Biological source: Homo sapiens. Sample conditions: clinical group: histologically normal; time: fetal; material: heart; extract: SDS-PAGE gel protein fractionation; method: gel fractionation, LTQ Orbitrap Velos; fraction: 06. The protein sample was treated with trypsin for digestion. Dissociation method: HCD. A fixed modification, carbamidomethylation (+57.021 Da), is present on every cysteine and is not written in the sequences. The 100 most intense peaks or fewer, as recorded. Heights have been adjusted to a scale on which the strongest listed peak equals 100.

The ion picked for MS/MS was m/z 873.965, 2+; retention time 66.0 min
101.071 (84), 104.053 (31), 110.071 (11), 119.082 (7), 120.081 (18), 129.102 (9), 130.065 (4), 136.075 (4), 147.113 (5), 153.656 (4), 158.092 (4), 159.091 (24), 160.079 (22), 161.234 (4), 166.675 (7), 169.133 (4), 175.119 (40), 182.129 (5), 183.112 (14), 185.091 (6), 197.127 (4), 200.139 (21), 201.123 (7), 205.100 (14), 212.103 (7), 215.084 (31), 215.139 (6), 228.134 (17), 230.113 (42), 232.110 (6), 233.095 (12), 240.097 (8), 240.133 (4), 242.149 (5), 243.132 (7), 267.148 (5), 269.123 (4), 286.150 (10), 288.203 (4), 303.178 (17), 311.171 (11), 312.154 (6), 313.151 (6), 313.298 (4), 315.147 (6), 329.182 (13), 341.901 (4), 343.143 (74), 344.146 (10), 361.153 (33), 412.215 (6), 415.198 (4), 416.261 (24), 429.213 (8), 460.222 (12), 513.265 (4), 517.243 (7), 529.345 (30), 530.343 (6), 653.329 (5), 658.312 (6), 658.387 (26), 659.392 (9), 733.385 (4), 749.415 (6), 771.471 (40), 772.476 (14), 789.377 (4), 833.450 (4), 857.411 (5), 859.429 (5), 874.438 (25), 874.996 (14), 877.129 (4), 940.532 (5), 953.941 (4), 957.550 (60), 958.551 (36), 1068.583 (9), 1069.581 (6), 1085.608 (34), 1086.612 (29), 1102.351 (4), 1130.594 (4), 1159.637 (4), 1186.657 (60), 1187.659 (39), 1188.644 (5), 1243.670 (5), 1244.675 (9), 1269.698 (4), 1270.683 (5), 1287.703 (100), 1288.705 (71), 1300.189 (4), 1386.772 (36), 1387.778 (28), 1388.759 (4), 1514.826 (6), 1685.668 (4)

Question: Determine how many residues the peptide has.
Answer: 14 residues in total.

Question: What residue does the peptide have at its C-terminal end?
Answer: Arginine (R)

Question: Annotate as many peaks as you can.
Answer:
175.119 y1
303.178 y2
416.261 y3
529.345 y4
658.387 y5
771.471 y6
957.550 y7
1085.608 y8
1186.657 y9
1287.703 y10
1386.772 y11
1514.826 y12
233.095 b2
361.153 b3
460.222 b4
158.092 y1-NH3
286.150 y2-NH3
940.532 y7-NH3
1068.583 y8-NH3
1269.698 y10-H2O
1270.683 y10-NH3
215.084 b2-H2O
343.143 b3-H2O
205.100 a2
183.112 internal VT-H2O
200.139 internal QV-CO
201.123 internal VT
212.103 internal TQ-H2O
215.139 internal LE-CO
228.134 internal QV
230.113 internal TQ
242.149 internal LQ
243.132 internal LE
311.171 internal TQV-H2O
315.147 internal QW
329.182 internal TQV
429.213 internal WLE
517.243 internal TTQW
101.071 immonium Q
104.053 immonium M
159.091 immonium W
344.146 b3-H2O M+1
659.392 y5 M+1
772.476 y6 M+1
958.551 y7 M+1
1069.581 y8-NH3 M+1
1086.612 y8 M+1
1187.659 y9 M+1
1288.705 y10 M+1
1387.778 y11 M+1

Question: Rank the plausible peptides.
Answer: MTQVTTQWLEILQR
Probability: 99%
Could also be: none close

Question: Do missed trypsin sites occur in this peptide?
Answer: Zero.